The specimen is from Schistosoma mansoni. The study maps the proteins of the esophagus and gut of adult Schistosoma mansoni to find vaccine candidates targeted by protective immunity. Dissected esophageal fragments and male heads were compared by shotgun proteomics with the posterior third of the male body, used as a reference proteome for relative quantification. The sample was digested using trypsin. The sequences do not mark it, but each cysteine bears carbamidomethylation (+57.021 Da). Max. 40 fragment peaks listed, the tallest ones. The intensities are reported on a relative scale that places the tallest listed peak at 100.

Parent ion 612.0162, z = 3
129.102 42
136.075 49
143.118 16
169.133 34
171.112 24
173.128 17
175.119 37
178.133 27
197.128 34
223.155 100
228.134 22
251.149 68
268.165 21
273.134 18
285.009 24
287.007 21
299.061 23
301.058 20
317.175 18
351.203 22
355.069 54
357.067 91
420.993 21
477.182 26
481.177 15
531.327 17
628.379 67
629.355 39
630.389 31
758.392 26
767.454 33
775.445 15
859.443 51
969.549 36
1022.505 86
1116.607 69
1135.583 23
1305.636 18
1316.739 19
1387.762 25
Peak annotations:
- 175.119: y1 +R
- 630.389: y6
- 767.454: y7 +H
- 969.549: y9 +TT
- 1116.607: y10 +F
- 1316.739: y12 +TV
- 1387.762: y13 +A
- 251.149: b2 +HL
- 223.155: a2
- 268.165: internal PVA
Best hit: HLPVATVFTTHATLLGR
How sure: confident, 99%
Molecular formula: C84H136N24O22 | Calculated monoisotopic mass: 1833.0261 Da | Precursor mass error: +0.4 ppm | Matched intensity: 31% | Backbone bonds with an ion: 8 of 16 | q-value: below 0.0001 | Protein match: Glycogen [starch] synthase (A0A3Q0KCW2) | Residues: 208-224 | Organism: Schistosoma mansoni | Order not shown by the fragments: H1-L2, P3-V4, T6-V7, A12-G16
Another precursor seems to contribute: IGGVQNEIYTEGLHFR [z=3] - b2 171.112, b3 228.134, y5 629.355, y6 758.392, y7 859.443, y8 1022.505, y9 1135.583